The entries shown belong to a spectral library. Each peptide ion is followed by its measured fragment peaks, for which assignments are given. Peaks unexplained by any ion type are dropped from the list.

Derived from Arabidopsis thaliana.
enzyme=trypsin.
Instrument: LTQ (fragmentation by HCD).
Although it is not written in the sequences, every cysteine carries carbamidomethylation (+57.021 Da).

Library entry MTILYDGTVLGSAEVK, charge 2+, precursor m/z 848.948
(104.053 10)(imm(M)) (129.102 18)(y1-H2O+) (130.086 8)(y1-NH3+) (136.076 39)(imm(Y)) (147.113 20)(y1+)
(187.144 8)(int(TI-CO)) (197.128 10)(int(TI-H2O)) (199.180 17)(int(IL-CO)) (201.122 8)(int(TV)) (205.100 16)(a2+)
(215.085 54)(b2-H2O+) (215.138 17)(int(TI)) (227.175 19)(int(IL)) (233.095 42)(b2+) (246.182 12)(y2+)
(328.169 100)(b3-H2O+) (346.179 52)(b3+) (431.272 11)(a4+) (446.262 11)(y4+) (459.265 13)(b4+)
(533.294 10)(y5+) (590.316 31)(y6+) (703.400 29)(y7+) (802.473 16)(y8+) (960.535 31)(y10+)
(1075.562 37)(y11+) (1238.626 53)(y12+) (1351.708 19)(y13+)
Match probability: 99%

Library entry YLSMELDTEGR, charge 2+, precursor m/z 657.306
(102.055 5)(imm(E)) (136.075 100)(imm(Y)) (173.128 10)(int(LS-CO)) (175.119 19)(y1+) (183.112 10)(int(LS-H2O))
(191.085 7)(int(SM-CO)) (201.123 12)(int(LS)) (219.079 5)(int(SM)) (229.118 8)(int(LD)) (232.140 8)(y2+)
(249.159 71)(a2+) (277.154 25)(b2+) (346.176 8)(b3-H2O+) (348.120 5)(int(SME)) (364.185 11)(b3+)
(401.193 7)(y7-H2O++) (462.229 15)(y4+) (577.256 12)(y5+) (690.341 18)(y6+) (819.381 23)(y7+)
(950.421 11)(y8+) (1037.455 57)(y9+)
Match probability: 99%